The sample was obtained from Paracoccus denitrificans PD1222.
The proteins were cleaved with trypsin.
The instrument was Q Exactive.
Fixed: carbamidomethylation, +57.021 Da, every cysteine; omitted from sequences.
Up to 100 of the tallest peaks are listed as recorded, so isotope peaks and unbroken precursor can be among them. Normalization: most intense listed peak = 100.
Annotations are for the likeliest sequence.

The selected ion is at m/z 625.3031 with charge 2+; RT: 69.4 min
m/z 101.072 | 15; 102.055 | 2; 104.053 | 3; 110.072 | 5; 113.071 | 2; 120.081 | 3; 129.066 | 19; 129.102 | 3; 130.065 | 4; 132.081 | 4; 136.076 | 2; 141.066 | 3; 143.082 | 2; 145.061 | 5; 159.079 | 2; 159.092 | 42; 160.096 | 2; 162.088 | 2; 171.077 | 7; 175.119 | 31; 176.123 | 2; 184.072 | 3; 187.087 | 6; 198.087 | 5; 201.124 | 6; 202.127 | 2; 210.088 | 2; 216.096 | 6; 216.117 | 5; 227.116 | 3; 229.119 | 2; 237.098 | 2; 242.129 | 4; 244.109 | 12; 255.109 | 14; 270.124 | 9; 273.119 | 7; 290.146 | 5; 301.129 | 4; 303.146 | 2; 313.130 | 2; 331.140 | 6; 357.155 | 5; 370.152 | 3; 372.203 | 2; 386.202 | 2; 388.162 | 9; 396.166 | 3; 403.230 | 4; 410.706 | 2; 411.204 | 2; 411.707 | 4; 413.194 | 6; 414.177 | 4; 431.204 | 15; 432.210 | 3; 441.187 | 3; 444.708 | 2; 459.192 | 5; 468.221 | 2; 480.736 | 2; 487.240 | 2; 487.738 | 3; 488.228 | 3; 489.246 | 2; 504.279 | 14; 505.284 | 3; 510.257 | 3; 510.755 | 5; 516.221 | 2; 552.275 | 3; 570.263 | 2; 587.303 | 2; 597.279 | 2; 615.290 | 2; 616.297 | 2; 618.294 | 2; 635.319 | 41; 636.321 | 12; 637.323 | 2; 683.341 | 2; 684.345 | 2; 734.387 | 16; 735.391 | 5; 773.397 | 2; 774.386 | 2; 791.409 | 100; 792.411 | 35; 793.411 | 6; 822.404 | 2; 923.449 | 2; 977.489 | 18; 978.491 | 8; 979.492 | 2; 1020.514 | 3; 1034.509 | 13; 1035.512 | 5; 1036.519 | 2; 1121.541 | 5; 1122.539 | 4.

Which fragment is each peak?
101.072 -> a2, 104.053 -> M immonium, 129.066 -> b2, 145.061 -> int SG, 159.092 -> W immonium, 160.096 -> W immonium iso1, 175.119 -> y1, 176.123 -> y1 iso1, 198.087 -> b3-H2O, 201.124 -> int LD-CO, 202.127 -> int LD-CO iso1, 216.096 -> b3, 229.119 -> int LD, 244.109 -> int GW, 255.109 -> b4-H2O, 273.119 -> b4, 290.146 -> y2, 301.129 -> int GWG, 313.130 -> int SGW-H2O, 331.140 -> int SGW, 386.202 -> y3-NH3, 388.162 -> int SGWG, 403.230 -> y3, 441.187 -> b5-H2O, 480.736 -> y8-NH3 2+, 488.228 -> a6, 489.246 -> y8 2+, 504.279 -> y4, 505.284 -> y4 iso1, 516.221 -> b6, 552.275 -> y10-H2O 2+, 597.279 -> b7-H2O, 615.290 -> b7, 618.294 -> y5-NH3, 635.319 -> y5, 636.321 -> y5 iso1, 637.323 -> y5 iso2, 734.387 -> y6, 735.391 -> y6 iso1, 773.397 -> y7-H2O, 774.386 -> y7-NH3, 791.409 -> y7, 792.411 -> y7 iso1, 793.411 -> y7 iso2, 977.489 -> y8, 978.491 -> y8 iso1, 979.492 -> y8 iso2, 1034.509 -> y9, 1035.512 -> y9 iso1, 1036.519 -> y9 iso2, 1121.541 -> y10, 1122.539 -> y10 iso1

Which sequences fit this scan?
{"GASGWGVMTLDR": "99%"}

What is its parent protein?
Probable cytosol aminopeptidase (pepA, A1B0H0), residues 512 to 523.